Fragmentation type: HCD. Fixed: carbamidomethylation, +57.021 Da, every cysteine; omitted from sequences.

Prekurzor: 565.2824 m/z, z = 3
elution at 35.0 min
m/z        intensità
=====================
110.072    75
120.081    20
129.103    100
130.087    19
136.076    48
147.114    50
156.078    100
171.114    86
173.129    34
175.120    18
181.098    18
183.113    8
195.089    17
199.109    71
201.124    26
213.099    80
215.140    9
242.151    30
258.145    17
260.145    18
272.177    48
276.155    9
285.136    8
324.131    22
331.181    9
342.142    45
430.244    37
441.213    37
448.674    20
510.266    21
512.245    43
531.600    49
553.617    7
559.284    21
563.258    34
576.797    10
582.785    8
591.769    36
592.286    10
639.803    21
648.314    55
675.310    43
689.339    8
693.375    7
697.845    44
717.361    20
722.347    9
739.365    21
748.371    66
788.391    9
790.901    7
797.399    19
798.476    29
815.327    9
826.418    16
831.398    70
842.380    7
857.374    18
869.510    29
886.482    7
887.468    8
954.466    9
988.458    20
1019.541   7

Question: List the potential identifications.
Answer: TPTVLGHGQQYAVEGH
Confidence in the match: high

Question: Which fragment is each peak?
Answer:
ion	m/z
Imm-H	110.072
Imm-Y	136.076
y1	156.078
a2	171.114
internal TV-CO	173.129
b2-H2O	181.098
internal TV-H2O	183.113
y2-H2O	195.089
b2	199.109
internal TV	201.124
y2	213.099
y3-H2O	324.131
y3	342.142
y4	441.213
b10^2	510.266
y5	512.245
y15^3	531.600
parent-H2O^3	559.284
y10^2	563.258
b11-H2O^2	582.785
y11^2	591.769
y12-NH3^2	639.803
y12^2	648.314
y6	675.310
y13-NH3^2	689.339
y13^2	697.845
y14-H2O^2	739.365
y14^2	748.371
y15-NH3^2	788.391
y9	988.458
b10	1019.541